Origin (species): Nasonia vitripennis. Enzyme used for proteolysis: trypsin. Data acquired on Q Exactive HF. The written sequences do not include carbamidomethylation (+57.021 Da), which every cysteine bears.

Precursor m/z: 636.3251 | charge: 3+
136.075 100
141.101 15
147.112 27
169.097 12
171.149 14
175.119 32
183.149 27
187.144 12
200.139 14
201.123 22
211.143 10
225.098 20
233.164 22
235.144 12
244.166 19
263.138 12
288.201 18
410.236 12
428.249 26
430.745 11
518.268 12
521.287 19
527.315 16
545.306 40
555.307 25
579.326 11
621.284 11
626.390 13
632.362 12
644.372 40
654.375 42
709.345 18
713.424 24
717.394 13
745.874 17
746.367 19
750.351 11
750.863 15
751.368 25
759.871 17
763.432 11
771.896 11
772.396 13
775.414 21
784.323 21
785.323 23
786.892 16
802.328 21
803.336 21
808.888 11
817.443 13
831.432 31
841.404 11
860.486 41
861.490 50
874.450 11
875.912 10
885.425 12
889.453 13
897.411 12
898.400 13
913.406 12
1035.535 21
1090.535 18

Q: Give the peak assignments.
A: 175.119 = y1 +R; 288.201 = y2 +L; 545.306 = y4 +EQ; 644.372 = y5 +V; 775.414 = y6 +M; 889.453 = y7 +N; 1090.535 = y10 +GGS; 555.307 = b5; 654.375 = b6 +V; 817.443 = b7 +Y; 874.450 = b8 +G; 746.367 = b14++; 527.315 = a5; 136.075 = Y immonium

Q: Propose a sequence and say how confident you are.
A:
#1 MRPAVVYGGSNMVEQLR | 0.99

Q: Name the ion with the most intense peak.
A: The ion observed at m/z 136.075 is Y immonium. It represents the immonium ion of tyrosine.